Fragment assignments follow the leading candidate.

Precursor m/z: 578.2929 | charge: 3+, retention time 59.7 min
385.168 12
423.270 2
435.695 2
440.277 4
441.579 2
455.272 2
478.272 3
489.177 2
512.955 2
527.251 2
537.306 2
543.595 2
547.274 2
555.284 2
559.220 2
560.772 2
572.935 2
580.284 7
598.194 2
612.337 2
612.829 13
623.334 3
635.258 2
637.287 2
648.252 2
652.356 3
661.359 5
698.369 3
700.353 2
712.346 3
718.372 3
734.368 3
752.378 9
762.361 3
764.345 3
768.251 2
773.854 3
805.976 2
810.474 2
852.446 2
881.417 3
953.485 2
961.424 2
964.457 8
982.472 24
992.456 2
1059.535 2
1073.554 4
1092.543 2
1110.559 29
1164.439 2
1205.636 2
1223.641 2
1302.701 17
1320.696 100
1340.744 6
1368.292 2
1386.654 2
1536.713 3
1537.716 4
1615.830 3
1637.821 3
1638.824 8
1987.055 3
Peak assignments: 547.274 = y9-NH3++, 612.337 = y10++, 623.334 = y5, 698.369 = internal PLKTEE, 734.368 = b7-NH3, 752.378 = y6, 852.446 = b8, 881.417 = y7, 964.457 = b9-NH3, 982.472 = y8, 1092.543 = y9-H2O, 1110.559 = y9, 1205.636 = y10-H2O, 1223.641 = y10, 1302.701 = y11-H2O, 1320.696 = y11, 1386.654 = b12
Ranked matches:
* [Glu->pyro-Glu]-ESDVPLKTEEFEVTK (0.70)

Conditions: Organism(s): Homo sapiens. Sample details: material: esophageal biopsy. The protease here was trypsin. Instrument of acquisition: timsTOF Pro 2.